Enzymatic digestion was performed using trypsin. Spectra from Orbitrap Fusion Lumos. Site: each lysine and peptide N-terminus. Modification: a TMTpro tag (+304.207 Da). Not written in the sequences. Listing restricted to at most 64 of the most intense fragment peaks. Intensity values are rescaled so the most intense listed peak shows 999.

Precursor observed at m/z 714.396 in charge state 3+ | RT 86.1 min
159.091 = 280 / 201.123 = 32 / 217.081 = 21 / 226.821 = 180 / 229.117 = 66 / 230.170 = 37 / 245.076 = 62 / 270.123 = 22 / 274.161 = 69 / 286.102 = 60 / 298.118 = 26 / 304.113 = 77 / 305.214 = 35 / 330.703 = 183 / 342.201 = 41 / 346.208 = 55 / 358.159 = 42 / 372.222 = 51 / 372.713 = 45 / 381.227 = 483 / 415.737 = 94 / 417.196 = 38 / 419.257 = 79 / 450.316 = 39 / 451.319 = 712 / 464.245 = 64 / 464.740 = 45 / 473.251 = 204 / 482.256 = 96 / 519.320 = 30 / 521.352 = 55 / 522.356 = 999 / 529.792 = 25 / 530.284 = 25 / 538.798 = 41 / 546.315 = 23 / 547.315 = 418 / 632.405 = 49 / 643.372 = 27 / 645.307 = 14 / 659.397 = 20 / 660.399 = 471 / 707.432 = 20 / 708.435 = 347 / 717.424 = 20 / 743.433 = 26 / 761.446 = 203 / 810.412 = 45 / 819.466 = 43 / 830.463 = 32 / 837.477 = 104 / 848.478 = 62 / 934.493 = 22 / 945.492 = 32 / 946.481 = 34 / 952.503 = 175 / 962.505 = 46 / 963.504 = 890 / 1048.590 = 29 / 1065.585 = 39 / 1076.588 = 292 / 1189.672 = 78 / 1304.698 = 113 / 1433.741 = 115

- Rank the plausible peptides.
  NQLTSDLLDEWAK 99%

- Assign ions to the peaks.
  159.091 (imm(W)), 201.123 (internal DL-CO), 217.081 (internal DE-CO), 229.117 (internal DL), 245.076 (internal DE), 286.102 (internal TSD-H2O), 304.113 (internal TSD), 305.214 (tag ion), 342.201 (internal DLL), 346.208 (y3-NH3^2), 358.159 (internal LDE), 417.196 (internal LTSD), 419.257 (b1), 451.319 (y1), 519.320 (a2), 522.356 (y2), 530.284 (b2-NH3), 547.315 (b2), 632.405 (a3), 643.372 (b3-NH3), 660.399 (b3), 708.435 (y3), 743.433 (b4-H2O), 761.446 (b4), 819.466 (y4-H2O), 830.463 (b5-H2O), 837.477 (y4), 848.478 (b5), 934.493 (y5-H2O), 945.492 (b6-H2O), 946.481 (b6-NH3), 952.503 (y5), 963.504 (b6), 1048.590 (a7), 1065.585 (y6), 1076.588 (b7), 1189.672 (b8), 1304.698 (b9), 1433.741 (b10)

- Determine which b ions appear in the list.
  b1, b2, b3, b4, b5, b6, b7, b8, b9 and b10.

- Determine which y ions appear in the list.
  y1, y2, y3, y4, y5 and y6.